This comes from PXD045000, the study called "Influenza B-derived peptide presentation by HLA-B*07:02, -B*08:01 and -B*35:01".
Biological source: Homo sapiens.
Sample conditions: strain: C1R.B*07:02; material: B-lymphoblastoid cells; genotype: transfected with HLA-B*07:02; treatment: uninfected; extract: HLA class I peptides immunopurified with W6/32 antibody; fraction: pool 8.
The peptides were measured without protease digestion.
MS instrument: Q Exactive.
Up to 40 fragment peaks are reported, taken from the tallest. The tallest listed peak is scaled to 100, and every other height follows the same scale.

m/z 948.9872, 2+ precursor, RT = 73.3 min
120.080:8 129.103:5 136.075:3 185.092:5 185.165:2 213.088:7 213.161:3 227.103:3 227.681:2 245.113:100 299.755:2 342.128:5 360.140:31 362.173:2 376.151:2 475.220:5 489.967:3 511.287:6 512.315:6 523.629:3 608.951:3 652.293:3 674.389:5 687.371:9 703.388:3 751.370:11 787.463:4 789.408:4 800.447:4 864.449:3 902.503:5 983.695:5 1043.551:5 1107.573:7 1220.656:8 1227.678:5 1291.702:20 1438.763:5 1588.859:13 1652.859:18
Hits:
* IVDM[Oxidation]LYLKDLAFVDPE (almost certain)
Monoisotopic mass: 1895.9591 Da; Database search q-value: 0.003; Protein match: Metal transporter CNNM3 (CNNM3, Q8NE01); Location: 359-374
Peak annotations: immonium F at 120.080; immonium Y at 136.075; internal DP-CO at 185.092; a2 at 185.165; internal DP at 213.088; b2 at 213.161; y2-H2O at 227.103; y2 at 245.113; y3-H2O at 342.128; y3 at 360.140; internal FVD at 362.173; internal DM[Oxidation]L at 376.151; b4 at 475.220; b6-CH4SO at 687.371; b6 at 751.370; b7 at 864.449; b9 at 1107.573; b10 at 1220.656; b11 at 1291.702; b12 at 1438.763; b14-CH4SO at 1588.859; b14 at 1652.859